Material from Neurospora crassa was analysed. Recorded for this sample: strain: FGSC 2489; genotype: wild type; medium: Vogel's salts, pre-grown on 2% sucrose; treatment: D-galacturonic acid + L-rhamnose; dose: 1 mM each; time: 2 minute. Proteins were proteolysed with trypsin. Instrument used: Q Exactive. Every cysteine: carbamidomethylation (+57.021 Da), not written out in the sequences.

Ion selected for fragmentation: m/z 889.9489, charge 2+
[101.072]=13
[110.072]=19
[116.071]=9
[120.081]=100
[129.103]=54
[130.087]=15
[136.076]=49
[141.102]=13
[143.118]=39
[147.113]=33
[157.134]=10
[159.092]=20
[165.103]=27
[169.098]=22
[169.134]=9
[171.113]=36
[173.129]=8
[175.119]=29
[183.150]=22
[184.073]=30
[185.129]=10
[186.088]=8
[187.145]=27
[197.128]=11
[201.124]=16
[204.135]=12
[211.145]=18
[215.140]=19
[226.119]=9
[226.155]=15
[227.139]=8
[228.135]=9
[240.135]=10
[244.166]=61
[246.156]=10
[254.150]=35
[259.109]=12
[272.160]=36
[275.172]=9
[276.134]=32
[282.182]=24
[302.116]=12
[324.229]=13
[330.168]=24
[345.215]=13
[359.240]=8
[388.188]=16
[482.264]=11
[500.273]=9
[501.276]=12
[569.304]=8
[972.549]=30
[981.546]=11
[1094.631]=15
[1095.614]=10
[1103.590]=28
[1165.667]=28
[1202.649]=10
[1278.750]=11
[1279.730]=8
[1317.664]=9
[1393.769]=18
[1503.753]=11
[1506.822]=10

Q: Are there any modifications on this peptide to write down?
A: Nope.

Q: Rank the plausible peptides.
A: FQWDVMGTENLVIAR (very strong, 99%)

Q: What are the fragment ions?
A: 120.081: F immonium, 276.134: b_2, 972.549: y_9, 175.119: y_1, 1103.590: y_10, 159.092: W immonium, 101.072: Q immonium, 259.109: b_2-NH3, 1503.753: y_13, 1202.649: y_11, 246.156: y_2, 1317.664: y_12, 359.240: y_3